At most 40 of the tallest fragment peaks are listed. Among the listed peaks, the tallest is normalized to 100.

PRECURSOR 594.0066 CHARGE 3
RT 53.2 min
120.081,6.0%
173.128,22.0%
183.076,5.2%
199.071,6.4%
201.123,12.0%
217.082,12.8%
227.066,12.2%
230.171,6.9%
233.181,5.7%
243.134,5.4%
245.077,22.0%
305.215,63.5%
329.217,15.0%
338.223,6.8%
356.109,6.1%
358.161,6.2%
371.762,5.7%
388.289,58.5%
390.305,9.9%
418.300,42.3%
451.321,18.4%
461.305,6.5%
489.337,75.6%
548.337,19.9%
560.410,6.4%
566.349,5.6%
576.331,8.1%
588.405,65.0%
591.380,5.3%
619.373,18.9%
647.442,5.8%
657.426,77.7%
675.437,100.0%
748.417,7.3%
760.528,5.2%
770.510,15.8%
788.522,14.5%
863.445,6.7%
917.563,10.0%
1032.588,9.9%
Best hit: (+304.21)-IAVSIEDEAN(-17.03)K(+304.21)
P(correct): 75%
Fragment matches: 451.32 = y1; 548.34 = y2; 619.37 = y3; 748.42 = y4; 863.45 = y5; 418.30 = b1; 489.34 = b2; 588.41 = b3; 675.44 = b4; 788.52 = b5; 917.56 = b6; 1032.59 = b7; 657.43 = b4-H2O; 770.51 = b5-H2O; 390.31 = a1; 560.41 = a3; 647.44 = a4; 760.53 = a5; 173.13 = int SI-CO; 201.12 = int SI; 217.08 = int ED-CO; 227.07 = int ED-H2O; 243.13 = int IE; 245.08 = int ED; 358.16 = int IED; 305.22 = tag ion

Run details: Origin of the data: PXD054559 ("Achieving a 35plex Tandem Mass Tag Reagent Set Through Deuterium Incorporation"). Taxonomy: Homo sapiens. The sample: material: cells. Proteins were subjected to digestion with trypsin. Fragmentation | HCD.